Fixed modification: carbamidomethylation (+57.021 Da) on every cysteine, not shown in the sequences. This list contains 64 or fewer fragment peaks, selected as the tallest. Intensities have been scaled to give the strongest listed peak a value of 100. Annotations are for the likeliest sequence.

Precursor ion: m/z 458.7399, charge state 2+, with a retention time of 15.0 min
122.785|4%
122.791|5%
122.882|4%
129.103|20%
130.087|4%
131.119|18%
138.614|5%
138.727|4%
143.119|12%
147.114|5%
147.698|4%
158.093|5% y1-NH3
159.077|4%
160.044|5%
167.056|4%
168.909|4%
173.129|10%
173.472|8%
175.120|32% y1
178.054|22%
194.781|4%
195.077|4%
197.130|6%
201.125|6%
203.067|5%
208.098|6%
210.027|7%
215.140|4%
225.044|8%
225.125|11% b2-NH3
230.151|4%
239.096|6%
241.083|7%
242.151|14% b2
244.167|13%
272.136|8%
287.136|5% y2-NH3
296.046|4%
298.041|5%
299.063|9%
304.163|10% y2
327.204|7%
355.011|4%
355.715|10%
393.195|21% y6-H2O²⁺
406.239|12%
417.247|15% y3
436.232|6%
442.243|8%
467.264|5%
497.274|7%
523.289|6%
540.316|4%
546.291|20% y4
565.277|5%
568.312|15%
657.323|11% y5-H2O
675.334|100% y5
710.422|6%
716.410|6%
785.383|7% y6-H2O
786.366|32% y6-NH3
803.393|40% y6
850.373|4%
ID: IQEELER [99%]
PTMs: none
Molecular formula: C38H65N11O15
Mass error: -1.0 ppm
Bonds covered: 6 of 6
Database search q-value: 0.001
Protein match: Chromosome partition protein Smc (smc, Q1PZG8)
Location: 691-697
Species: Kuenenia stuttgartiensis
Precursor neutral mass: 915.465 Da
Order not fixed by the main ion series: none

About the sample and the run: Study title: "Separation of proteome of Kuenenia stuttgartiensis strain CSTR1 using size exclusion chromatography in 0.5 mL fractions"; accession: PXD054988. The specimen is from Candidatus Kuenenia stuttgartensis. The digest was prepared with trypsin. Tandem mass spectra were obtained on Orbitrap Fusion by means of HCD fragmentation.